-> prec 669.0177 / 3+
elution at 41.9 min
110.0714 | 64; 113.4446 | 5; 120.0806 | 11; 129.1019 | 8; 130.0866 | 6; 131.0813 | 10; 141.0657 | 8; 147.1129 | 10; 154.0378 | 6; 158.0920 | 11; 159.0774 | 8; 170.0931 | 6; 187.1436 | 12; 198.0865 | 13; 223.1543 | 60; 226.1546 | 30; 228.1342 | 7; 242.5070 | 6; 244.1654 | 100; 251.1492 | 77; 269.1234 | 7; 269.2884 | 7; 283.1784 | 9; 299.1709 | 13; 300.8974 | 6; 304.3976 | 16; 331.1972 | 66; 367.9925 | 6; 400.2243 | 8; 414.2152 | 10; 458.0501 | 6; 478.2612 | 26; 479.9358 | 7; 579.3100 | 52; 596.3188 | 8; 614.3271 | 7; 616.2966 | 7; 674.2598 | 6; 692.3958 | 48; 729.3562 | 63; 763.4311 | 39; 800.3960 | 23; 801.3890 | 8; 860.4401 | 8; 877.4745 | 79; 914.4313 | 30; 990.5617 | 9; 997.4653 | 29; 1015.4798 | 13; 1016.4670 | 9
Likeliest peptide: HLYSLDAGGTINALTFSPK (confidence 99%)
Chemical formula: C91H141N23O28
Theoretical neutral mass: 2004.0316 Da
Bond coverage: 15 of 18
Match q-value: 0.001
Observed mass: 2004.031 Da
Order not shown by the fragments: H1-L2, S4-L5
Annotation:
mz,ion
110.0714,imm H
120.0806,imm F
129.1019,y1-H2O
130.0866,y1-NH3
131.0813,internal GT-CO
141.0657,internal GT-H2O
147.1129,y1
159.0774,internal GT
223.1543,a2
226.1546,y2-H2O
228.1342,internal IN
244.1654,y2
251.1492,b2
299.1709,internal INA
331.1972,y3
414.2152,b3
478.2612,y4
579.3100,y5
596.3188,b5-H2O
614.3271,b5
692.3958,y6
729.3562,b6
763.4311,y7
800.3960,b7
860.4401,y8-NH3
877.4745,y8
914.4313,b9
990.5617,y9
997.4653,b10-H2O
1015.4798,b10

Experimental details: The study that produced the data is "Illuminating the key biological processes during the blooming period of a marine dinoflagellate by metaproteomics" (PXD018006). Organism: Prorocentrum donghaiense. The proteins were cleaved with trypsin. These are HCD spectra acquired on Q Exactive HF.